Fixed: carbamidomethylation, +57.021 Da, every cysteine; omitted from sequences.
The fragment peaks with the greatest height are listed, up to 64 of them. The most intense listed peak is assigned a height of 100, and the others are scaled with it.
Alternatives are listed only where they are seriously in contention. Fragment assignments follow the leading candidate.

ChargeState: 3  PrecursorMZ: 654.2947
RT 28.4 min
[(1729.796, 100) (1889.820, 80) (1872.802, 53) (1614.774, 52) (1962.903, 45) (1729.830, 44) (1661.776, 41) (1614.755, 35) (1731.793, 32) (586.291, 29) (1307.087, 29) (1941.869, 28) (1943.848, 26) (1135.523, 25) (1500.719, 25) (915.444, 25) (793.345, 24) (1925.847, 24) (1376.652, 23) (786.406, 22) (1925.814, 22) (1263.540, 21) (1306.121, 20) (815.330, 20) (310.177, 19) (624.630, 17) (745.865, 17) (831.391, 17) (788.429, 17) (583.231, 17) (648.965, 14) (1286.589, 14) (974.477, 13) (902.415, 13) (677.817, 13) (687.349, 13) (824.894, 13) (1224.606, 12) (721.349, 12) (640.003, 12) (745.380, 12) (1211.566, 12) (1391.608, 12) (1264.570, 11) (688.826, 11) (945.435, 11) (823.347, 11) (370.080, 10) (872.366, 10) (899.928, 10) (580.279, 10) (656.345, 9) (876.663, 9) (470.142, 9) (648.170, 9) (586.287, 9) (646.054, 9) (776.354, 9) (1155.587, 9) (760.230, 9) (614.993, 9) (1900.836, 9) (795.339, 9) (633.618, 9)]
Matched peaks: y14 at 1729.80; y15 at 1889.82; y15-NH3 at 1872.80; y13 at 1614.77; y12 at 1500.72; y7 at 915.44; y6 at 786.41; y2 at 310.18; y4 at 586.29
Sequence: ACDNEEQAKETVEFYK [99%]
Modifications: only the fixed ones
Calculated monoisotopic mass: 1959.8520 Da
Error: +5.2 ppm
Explained intensity: 29%
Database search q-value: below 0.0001

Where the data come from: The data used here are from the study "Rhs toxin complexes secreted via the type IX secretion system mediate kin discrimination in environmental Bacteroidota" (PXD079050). The sample analysed here came from Chryseobacterium nematophagum. Sample conditions: material: culture supernatant (secreted proteins); time: overnight culture; extract: TCA precipitation. Digested with trypsin. Instrument: timsTOF HT.